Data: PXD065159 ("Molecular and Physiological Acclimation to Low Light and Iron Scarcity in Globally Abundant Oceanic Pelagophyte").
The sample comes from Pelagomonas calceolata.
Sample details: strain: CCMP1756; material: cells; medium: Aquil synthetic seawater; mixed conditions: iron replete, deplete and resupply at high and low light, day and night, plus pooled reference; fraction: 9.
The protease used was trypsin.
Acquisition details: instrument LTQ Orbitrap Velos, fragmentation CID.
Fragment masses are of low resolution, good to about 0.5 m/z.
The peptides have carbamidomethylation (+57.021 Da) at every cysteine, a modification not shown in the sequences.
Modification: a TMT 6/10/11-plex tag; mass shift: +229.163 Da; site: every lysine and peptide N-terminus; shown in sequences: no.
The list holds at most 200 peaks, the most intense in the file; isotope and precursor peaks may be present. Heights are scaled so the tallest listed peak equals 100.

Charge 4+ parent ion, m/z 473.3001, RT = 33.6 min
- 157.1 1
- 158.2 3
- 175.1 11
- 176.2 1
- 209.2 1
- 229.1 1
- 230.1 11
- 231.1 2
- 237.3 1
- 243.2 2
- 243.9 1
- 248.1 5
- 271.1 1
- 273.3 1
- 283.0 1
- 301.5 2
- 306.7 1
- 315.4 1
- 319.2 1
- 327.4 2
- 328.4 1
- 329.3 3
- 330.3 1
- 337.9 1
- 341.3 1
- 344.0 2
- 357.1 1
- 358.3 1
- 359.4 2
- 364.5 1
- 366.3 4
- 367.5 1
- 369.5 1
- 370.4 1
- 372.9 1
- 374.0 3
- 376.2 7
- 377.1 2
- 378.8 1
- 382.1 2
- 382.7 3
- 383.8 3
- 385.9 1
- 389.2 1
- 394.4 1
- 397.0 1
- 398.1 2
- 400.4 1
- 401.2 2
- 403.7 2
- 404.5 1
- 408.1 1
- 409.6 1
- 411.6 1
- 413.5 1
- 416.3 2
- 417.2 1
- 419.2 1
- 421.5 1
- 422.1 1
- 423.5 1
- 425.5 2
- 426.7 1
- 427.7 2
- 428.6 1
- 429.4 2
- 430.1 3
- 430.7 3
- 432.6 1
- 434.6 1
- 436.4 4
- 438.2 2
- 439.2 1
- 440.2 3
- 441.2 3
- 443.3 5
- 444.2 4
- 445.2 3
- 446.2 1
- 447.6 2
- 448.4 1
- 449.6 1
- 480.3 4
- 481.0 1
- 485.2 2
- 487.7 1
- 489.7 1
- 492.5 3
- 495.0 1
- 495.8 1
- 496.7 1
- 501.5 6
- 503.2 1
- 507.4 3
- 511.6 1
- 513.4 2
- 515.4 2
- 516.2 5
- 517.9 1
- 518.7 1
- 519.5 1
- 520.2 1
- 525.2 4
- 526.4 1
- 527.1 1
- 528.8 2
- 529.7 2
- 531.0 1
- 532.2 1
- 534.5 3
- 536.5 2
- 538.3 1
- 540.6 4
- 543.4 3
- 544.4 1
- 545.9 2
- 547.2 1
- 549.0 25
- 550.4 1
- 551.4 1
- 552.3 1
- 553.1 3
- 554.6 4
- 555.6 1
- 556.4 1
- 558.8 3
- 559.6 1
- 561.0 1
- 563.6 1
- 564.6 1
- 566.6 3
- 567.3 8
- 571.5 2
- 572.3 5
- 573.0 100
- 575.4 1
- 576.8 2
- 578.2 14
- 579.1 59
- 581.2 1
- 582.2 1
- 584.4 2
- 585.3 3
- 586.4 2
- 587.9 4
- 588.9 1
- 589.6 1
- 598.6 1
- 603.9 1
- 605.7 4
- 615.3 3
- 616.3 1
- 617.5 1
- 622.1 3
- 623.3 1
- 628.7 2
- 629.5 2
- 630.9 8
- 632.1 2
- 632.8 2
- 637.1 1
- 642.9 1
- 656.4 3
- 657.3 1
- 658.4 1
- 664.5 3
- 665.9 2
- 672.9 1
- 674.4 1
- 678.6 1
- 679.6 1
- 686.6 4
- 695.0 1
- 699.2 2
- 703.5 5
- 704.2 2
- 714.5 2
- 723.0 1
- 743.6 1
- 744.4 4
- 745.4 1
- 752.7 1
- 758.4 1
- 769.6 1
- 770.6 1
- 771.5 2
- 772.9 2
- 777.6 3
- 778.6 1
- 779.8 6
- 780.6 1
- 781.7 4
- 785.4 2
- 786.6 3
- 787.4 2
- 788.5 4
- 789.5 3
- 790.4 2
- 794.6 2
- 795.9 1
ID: VRPVLHVNKVDR
Assignment confidence: 99%
Theoretical neutral mass: 1889.1729 Da
Matched intensity: 24%
Bonds covered: 4 of 11
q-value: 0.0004
Source protein: Tr-type G domain-containing protein (PECAL_5P09360, A0A8J2X5M9)
Protein positions: 181-192
Species: Pelagomonas calceolata
Neutral mass: 1889.171 Da
Fragment assignments:
y1	175.1
b1	329.3
y7 2+	549.0
b8 2+	573.0
b5	794.6